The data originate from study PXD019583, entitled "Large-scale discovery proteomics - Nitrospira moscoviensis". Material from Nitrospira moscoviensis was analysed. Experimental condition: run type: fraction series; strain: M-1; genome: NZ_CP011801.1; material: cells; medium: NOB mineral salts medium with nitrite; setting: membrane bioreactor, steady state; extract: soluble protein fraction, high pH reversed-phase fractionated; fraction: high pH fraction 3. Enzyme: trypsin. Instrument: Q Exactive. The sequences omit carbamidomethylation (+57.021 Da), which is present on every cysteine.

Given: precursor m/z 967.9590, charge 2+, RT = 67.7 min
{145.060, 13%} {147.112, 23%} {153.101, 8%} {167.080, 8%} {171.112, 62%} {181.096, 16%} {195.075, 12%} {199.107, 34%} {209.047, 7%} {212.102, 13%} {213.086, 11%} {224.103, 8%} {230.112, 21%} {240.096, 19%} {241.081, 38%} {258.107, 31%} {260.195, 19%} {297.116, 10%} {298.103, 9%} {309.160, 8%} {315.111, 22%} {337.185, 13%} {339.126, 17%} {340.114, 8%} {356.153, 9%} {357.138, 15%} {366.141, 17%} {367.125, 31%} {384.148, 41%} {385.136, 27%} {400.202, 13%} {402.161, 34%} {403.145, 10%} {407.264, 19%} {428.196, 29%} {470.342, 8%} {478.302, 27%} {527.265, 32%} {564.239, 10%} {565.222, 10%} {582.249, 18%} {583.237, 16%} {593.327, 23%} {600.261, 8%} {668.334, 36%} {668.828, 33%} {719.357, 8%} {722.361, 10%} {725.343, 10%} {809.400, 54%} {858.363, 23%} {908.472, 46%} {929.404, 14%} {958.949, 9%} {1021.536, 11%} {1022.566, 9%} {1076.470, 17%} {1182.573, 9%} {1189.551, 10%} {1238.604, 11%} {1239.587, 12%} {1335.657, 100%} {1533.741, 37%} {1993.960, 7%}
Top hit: QEGSPTPGCIVSEDAFIK
Confidence in the match: 0.99
Mods: only the fixed ones; Elemental formula: C83H131N21O30S; Matched intensity: 66%; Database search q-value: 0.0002; From protein: HEAT repeat domain-containing protein (NITMOv2_4500, A0A0K2GJ22); Precursor neutral mass: 1933.903 Da; Residues whose order the peaks leave open: Q1-E2, G3-S4, P5-T6, G8-I10, S12-E13
Peak labels: 145.060: int GS, 147.112: y1, 171.112: int PT-28, 181.096: int PT-18, 199.107: int PT, 230.112: a2, 240.096: b2-18, 241.081: b2-17, 258.107: b2, 260.195: y2, 297.116: b3-18, 298.103: b3-17, 315.111: int PGC, 384.148: b4-18, 385.136: b4-17, 402.161: b4, 403.145: int SEDA, 407.264: y3, 428.196: int PGCI, 478.302: y4, 527.265: int PGCIV, 582.249: b6-18, 583.237: b6-17, 593.327: y5, 600.261: b6, 668.334: y12^2, 809.400: y7, 908.472: y8, 958.949: p-18^2, 1238.604: y11, 1335.657: y12